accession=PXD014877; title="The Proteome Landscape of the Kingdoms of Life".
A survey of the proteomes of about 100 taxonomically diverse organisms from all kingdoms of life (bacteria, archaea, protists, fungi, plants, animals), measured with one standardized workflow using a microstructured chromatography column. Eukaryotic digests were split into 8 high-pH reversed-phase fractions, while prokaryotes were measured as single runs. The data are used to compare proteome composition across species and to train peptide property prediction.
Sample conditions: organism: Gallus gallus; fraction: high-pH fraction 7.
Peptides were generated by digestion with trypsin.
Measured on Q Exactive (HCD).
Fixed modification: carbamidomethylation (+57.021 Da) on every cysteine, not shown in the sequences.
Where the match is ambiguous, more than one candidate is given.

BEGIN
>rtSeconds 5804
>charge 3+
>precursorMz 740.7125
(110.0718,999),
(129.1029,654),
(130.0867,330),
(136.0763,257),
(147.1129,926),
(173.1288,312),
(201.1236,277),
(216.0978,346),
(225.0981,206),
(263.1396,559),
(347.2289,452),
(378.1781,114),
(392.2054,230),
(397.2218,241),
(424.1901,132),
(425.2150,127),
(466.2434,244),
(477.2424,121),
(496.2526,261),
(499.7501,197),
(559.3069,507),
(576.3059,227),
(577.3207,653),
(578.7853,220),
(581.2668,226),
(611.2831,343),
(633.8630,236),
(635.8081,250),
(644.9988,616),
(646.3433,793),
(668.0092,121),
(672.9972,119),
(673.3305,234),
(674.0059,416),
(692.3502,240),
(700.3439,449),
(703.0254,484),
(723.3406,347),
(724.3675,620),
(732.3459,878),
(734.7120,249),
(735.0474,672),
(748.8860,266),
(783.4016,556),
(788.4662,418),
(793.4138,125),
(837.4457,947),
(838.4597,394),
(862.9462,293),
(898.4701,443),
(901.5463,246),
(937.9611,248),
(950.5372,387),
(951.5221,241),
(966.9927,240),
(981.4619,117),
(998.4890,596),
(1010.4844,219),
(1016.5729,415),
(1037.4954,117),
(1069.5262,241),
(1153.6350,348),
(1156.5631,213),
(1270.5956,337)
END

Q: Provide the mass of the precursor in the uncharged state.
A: With 1.00728 as the proton mass, (m/z − 1.00728) × 3 = 2219.116 Da.

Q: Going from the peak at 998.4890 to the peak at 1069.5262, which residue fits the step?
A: Subtraction gives 71.0372, which matches the residue mass of alanine (A) (71.0371).

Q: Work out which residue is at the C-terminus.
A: K (lysine).

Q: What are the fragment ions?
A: imm. H = 110.0718; y1-H2O = 129.1029; y1-NH3 = 130.0867; y1 = 147.1129; a2 = 173.1288; b2 = 201.1236; int SQ = 216.0978; int SH = 225.0981; y3 = 347.2289; y7²⁺ = 392.2054; a4 = 397.2218; b4 = 425.2150; b5 = 496.2526; y9²⁺ = 499.7501; y5 = 559.3069; b11²⁺ = 576.3059; y11²⁺ = 578.7853; b6 = 611.2831; y12²⁺ = 635.8081; y18³⁺ = 644.9988; y6 = 646.3433; y19³⁺ = 674.0059; y13²⁺ = 692.3502; y20³⁺ = 703.0254; b7 = 724.3675; prec-H2O³⁺ = 734.7120; prec-NH3³⁺ = 735.0474; y14²⁺ = 748.8860; y7 = 783.4016; b8 = 837.4457; y16²⁺ = 862.9462; y17²⁺ = 898.4701; b9 = 950.5372; y18²⁺ = 966.9927; y9-NH3 = 981.4619; y9 = 998.4890; y10 = 1069.5262; y11 = 1156.5631; y12 = 1270.5956

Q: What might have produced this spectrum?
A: ISSHADLLLNSASQHSPDSLK
Assignment confidence: almost certain, 99%
Runners-up: n/a